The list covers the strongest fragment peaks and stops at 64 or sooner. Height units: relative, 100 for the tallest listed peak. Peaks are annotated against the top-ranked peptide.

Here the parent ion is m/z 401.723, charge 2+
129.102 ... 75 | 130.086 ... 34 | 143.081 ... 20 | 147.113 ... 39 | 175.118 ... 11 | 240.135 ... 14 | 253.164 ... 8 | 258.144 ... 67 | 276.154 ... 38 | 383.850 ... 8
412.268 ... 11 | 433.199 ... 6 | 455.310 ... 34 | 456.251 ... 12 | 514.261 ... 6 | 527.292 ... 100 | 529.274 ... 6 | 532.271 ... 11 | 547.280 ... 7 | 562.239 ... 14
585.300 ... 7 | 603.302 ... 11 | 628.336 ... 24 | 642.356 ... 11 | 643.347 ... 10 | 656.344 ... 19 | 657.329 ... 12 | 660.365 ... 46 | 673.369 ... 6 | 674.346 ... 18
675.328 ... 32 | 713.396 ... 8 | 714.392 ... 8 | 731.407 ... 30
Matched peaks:
147.113  y1+
276.154  y2+
547.280  y4+
660.365  y5+
731.407  y6+
143.081  b2+
412.268  b4+
527.292  b5+
656.344  b6+
129.102  y1-H2O+
130.086  y1-NH3+
258.144  y2-H2O+
529.274  y4-H2O+
642.356  y5-H2O+
643.347  y5-NH3+
713.396  y6-H2O+
628.336  a6+
514.261  int. LRDE
ID: AALRDEK
Chance of being right: 0.99
PTMs: none | Bond coverage: 6 of 6 | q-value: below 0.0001 | Observed mass: 801.431 Da

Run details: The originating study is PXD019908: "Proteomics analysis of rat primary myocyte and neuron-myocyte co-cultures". The sample originates from Rattus norvegicus. The study asks how sympathetic neurons affect cardiomyocyte network dynamics and conduction, using neonatal rat cardiomyocyte monocultures and sympathetic stellate neuron–cardiomyocyte co-cultures. Label-free proteomics compared co-cultures with myocyte monocultures. Only the co-culture runs are in this set. Enzyme: trypsin. The instrument in this experiment was Q Exactive.